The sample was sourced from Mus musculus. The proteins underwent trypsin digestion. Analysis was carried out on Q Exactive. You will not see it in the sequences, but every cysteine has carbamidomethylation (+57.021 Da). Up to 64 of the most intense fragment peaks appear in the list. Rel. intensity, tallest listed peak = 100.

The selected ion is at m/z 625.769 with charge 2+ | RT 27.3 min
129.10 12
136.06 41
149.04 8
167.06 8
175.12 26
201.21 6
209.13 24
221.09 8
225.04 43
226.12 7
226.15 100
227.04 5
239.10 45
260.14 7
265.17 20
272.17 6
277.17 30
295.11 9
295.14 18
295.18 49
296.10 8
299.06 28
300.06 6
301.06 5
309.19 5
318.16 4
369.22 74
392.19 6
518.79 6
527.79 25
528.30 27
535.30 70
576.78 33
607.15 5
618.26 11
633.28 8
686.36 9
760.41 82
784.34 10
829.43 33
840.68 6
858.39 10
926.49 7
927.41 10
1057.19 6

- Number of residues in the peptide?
  Its length is 10 residues.

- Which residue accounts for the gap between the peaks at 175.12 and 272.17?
  Difference 97.05, in line with proline (P) (residue mass 97.05).

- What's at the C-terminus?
  Arginine, written R.

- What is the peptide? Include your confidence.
  KPS[Phospho]PQPS[Phospho]PPR
Confidence: 99%
Close rivals: none

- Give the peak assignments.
  - y1 +R, 175.12
- y2 +P, 272.17
- y3 +P, 369.22
- y5 +PS[Phospho], 633.28
- y7 +PQ, 858.39
- b2 +KP, 226.15
- b5 +S[Phospho]PQ, 618.26
- y5-H3PO4, 535.30
- y7-H3PO4, 760.41
- y8-H3PO4, 927.41
- b2-NH3, 209.13
- b3-H3PO4, 295.18
- b7-H3PO4, 784.34
- prec-H3PO4^2, 576.78
- internal PQ, 226.12

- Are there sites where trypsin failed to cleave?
  None.

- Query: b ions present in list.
  b2 and b5.

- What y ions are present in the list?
  y1, y2, y3, y5 and y7.

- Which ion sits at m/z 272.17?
  The ion y2 accounts for m/z 272.17: the last 2 residues (PR), charge 1+.